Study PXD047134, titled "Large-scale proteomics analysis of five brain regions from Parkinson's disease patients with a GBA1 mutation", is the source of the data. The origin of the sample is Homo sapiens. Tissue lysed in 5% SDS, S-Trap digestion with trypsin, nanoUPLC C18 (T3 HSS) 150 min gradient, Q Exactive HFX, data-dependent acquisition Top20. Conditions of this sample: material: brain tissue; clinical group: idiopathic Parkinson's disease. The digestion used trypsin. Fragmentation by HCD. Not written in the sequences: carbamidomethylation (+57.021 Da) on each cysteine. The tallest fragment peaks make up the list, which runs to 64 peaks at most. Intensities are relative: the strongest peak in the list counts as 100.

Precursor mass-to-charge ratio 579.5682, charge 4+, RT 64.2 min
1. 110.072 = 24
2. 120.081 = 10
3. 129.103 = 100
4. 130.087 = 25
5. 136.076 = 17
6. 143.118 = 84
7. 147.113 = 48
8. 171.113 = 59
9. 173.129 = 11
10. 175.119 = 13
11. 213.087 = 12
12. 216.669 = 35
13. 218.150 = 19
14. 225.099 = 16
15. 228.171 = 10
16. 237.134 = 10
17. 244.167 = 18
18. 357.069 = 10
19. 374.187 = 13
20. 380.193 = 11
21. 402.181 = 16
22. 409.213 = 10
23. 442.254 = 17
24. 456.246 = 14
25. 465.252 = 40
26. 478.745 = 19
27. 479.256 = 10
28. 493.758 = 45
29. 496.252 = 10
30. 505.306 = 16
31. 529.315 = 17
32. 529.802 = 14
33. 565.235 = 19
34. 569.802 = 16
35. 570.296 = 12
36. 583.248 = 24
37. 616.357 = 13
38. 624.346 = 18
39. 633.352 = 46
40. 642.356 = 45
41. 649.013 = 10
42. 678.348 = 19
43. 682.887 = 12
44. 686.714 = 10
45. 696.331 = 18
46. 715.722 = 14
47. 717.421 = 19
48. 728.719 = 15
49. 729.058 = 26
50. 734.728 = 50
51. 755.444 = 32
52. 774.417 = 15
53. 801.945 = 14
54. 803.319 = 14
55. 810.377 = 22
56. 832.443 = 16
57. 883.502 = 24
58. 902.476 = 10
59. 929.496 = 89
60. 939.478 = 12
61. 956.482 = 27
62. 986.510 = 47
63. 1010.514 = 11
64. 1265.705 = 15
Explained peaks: 147.113 is y1, 755.444 is y6, 1265.705 is y12, 633.352 is y12++, 682.887 is y13++, 801.945 is y15++, 649.013 is y18+++, 686.714 is y19+++, 715.722 is y20+++, 734.728 is y21+++, 171.113 is b2, 129.103 is y1-H2O, 130.087 is y1-NH3, 496.252 is y4-H2O, 624.346 is y12-H2O++, 143.118 is a2, 456.246 is int. LDNI, 110.072 is imm. H
What it could be:
1) IGSLDNITHVPGGGNKKIETHK (prob. 90%)
Mods: none
Elemental formula: C100H167N31O32
Theoretical neutral mass: 2314.2393 Da
Error: +1.9 ppm
Bond coverage: 9 of 21
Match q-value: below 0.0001
Protein: Microtubule-associated protein tau (MAPT, P10636)
Location: 671-692
Species: Homo sapiens
Probably mixed in: SHSSPSLNPDTSPITAK (3+), giving 218.150 is y2, 225.099 is b2, 583.248 is b6, 696.331 is b7, 717.421 is y7, 810.377 is b8, 832.443 is y8, 929.496 is y9